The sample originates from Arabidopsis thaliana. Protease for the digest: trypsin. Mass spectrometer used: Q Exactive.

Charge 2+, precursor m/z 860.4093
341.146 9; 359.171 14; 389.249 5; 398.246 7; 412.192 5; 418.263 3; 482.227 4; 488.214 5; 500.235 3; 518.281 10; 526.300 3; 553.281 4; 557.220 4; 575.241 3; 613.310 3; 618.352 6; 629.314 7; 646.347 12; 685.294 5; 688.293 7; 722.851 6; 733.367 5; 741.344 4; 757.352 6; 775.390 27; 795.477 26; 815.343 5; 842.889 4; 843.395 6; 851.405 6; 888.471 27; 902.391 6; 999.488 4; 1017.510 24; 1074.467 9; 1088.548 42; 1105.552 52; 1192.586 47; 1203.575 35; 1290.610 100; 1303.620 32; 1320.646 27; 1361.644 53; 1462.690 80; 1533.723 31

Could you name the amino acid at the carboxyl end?
The residue is lysine (K).

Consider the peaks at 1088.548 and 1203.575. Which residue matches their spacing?
The separation is 115.027, consistent with aspartate (D) at residue mass 115.027.

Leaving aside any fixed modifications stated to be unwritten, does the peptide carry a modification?
No, none.

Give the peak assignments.
359.171 is b3, 412.192 is b4-H2O, 500.235 is EIEQ internal, 518.281 is y4, 629.314 is y5-NH3, 646.347 is y5, 685.294 is b7-H2O, 722.851 is y13-H2O++, 775.390 is y6, 851.405 is precursor-H2O++, 888.471 is y7, 999.488 is y8-H2O, 1017.510 is y8, 1074.467 is b10, 1088.548 is y9, 1203.575 is y10, 1290.610 is y11, 1361.644 is y12, 1462.690 is y13, 1533.723 is y14

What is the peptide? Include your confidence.
- WATASDAEIEQELEK (99%)
Likely co-fragmented peptide: LNAVQSPFQDAESIAK (2+, m/z 859.44): 418.263 is y4, 526.300 is b5, 1105.552 is y10, 1192.586 is y11, 1320.646 is y12